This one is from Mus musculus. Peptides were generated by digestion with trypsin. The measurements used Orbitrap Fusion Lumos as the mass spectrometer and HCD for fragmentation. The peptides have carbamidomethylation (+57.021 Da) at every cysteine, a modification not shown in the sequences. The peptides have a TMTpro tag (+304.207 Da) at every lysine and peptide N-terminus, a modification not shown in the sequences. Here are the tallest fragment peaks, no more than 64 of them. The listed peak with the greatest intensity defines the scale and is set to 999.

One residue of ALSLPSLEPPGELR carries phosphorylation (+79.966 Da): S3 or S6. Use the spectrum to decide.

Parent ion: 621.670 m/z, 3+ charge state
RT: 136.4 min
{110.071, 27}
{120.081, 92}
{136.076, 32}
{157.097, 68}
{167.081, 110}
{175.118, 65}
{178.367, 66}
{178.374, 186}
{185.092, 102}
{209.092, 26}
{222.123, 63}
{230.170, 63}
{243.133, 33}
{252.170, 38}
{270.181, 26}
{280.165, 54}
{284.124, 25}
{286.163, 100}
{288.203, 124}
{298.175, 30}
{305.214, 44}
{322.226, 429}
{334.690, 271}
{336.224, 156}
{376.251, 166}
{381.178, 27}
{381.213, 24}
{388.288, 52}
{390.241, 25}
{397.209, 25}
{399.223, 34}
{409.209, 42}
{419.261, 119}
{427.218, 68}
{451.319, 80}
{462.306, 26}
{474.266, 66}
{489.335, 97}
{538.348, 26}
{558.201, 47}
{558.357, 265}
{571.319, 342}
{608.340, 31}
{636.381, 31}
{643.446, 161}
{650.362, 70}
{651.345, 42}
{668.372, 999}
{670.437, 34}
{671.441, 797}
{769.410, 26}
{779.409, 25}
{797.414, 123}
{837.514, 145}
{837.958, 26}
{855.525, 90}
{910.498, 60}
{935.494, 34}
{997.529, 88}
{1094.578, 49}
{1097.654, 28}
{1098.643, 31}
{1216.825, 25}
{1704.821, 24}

The modification is located at S3, i.e. ALS[Phospho]LPSLEPPGELR. The signal assigned to b4 at 769.410, y9 at 997.529 and y10 at 1094.578 is compatible with S3 and not with S6.

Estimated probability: 99%
Fragment ions:
mz,ion
157.097,internal PS-CO
167.081,internal PS-H2O
175.118,y1
185.092,internal PS
243.133,internal LE
280.165,internal LPS-H2O
284.124,internal PGE
286.163,y5++
288.203,y2
298.175,internal LPS
305.214,tag ion
334.690,y6++
376.251,b1
381.178,internal EPPG
397.209,internal PGEL
427.218,internal PSLE
474.266,y4
489.335,b2
558.357,b3-H3PO4
571.319,y5
650.362,y6-H2O
651.345,y6-NH3
668.372,y6
671.441,b4-H3PO4
769.410,b4
779.409,y7-H2O
797.414,y7
855.525,b6-H3PO4
910.498,y8
935.494,b6-H2O
997.529,y9
1094.578,y10
1097.654,b8-H3PO4